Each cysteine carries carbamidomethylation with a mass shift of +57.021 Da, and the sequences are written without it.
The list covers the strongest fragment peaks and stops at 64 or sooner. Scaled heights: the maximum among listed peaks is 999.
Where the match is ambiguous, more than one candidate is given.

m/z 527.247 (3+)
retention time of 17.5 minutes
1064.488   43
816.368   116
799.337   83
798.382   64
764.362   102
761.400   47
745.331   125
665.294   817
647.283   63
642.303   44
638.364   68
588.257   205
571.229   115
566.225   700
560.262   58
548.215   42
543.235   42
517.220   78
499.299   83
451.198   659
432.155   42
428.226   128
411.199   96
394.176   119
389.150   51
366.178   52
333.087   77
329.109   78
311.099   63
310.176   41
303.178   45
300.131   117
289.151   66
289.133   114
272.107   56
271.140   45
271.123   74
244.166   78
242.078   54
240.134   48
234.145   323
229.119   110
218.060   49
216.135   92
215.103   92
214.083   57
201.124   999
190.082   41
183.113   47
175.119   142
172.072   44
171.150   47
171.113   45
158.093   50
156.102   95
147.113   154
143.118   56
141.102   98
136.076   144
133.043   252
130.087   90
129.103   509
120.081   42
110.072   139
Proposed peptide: DICKGGNAVVDGCSK
Confidence: 0.99
Runners-up: none found
PTMs: only the fixed ones
Molecular formula: C62H106N20O24S2
Explained intensity: 69%
Cleavages seen: 10 of 14
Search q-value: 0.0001
Protein: Glutamate--cysteine ligase catalytic subunit (Gclc, P97494)
Residues: 489-503
Measured neutral mass: 1578.719 Da
Fragment ions:
  201.124 a2
  665.294 y6
  566.225 y5
  451.198 y4
  129.103 y1-H2O
  234.145 y2
  133.043 immonium C(cam)
  147.113 y1
  745.331 b7
  394.176 y3
  300.131 int(GGNA)
  816.368 b8
  289.133 int(CK)
  229.119 b2
  764.362 y7
  215.103 int(VD)
  216.135 y2-H2O
  130.087 y1-NH3
  799.337 b8-NH3
  333.087 int(DGC)
  647.283 y6-H2O
  143.118 int(AV-CO)
  389.150 b3
  218.060 int(GC)
  171.113 int(AV)
  172.072 int(GN)
  432.155 int(VDGC)
  548.215 y5-H2O

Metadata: Species: Mus musculus. Sample conditions: strain: C57BL/6J; material: isolated lung alveolar type 2 cells; genotype: wild type (WT/CreERT). The proteins underwent trypsin digestion. The instrument was Q Exactive HF, and the fragmentation method was HCD.